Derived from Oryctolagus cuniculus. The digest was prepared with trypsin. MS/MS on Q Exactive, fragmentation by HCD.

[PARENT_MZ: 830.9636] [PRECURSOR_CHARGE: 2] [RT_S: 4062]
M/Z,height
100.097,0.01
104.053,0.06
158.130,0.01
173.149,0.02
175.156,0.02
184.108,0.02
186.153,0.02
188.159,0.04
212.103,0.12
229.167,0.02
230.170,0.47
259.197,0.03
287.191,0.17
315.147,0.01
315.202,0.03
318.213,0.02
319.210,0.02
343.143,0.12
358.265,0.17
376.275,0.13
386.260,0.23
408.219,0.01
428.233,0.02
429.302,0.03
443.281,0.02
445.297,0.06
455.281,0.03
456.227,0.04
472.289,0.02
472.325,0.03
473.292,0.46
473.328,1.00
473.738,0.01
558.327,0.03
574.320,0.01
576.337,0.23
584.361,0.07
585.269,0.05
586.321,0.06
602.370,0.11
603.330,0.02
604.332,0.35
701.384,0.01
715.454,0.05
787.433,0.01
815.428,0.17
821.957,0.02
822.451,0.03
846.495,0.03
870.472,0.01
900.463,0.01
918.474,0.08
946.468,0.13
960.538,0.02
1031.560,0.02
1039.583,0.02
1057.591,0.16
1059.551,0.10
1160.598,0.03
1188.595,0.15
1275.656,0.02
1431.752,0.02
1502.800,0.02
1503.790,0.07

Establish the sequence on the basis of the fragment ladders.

For precursor m/z 830.9636 and charge 2+: neutral mass 1659.913 Da.

From a start of water plus a proton (19.018), the y ions read from the C-terminal end:
y1 376.275: +357.257 = K(+229.16)
y2 473.328: +97.053 = P
y3 602.370: +129.042 = E
y4 715.454: +113.084 = L/I
y5 846.495: +131.041 = M
y6 960.538: +114.043 = N
y7 1057.591: +97.053 = P
y9 1275.656: +218.065 = a gap (could be A + M(+15.99), or M + S, in either order)
From the final y ion to the whole peptide (MH+): 385.26 = a gap (could be R, or G + V, after taking off the terminal +229.16, in either order)

From a start of one proton (1.007), the b ions read from the N-terminal end:
b1 287.191: +286.184 = G with the terminal +229.16
b2 386.260: +99.069 = V
b3 473.292: +87.032 = S
b4 604.332: +131.040 = M
b5 701.384: +97.052 = P
b6 815.428: +114.044 = N
b7 946.468: +131.040 = M
b8 1059.551: +113.083 = L/I
b9 1188.595: +129.044 = E
MH+ minus water minus the last b ion: 454.31 = a gap (could be K(+229.16) + P, in either order)

The assignment is (tmt)-GVSMPNMLEPK(tmt), and calculation gives its mass as 1659.909 Da. The mass differences alone cannot distinguish L from I.

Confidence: near certain
Annotation:
ion	m/z
immonium M	104.053
internal PN-28	184.108
internal PN	212.103
cleaved tag	230.170
a1	259.197
b1	287.191
internal MPN	343.143
a2	358.265
y1	376.275
b2	386.260
a3	445.297
b3-18	455.281
internal PNML	456.227
b3	473.292
y2	473.328
a4	576.337
y3-18	584.361
internal PNMLE	585.269
b4-18	586.321
y3	602.370
b4	604.332
b5	701.384
y4	715.454
a6	787.433
b6	815.428
p-18^2+	821.957
p-17^2+	822.451
y5	846.495
a7	918.474
b7	946.468
y6	960.538
a8	1031.560
y7-18	1039.583
y7	1057.591
b8	1059.551
a9	1160.598
b9	1188.595
y9	1275.656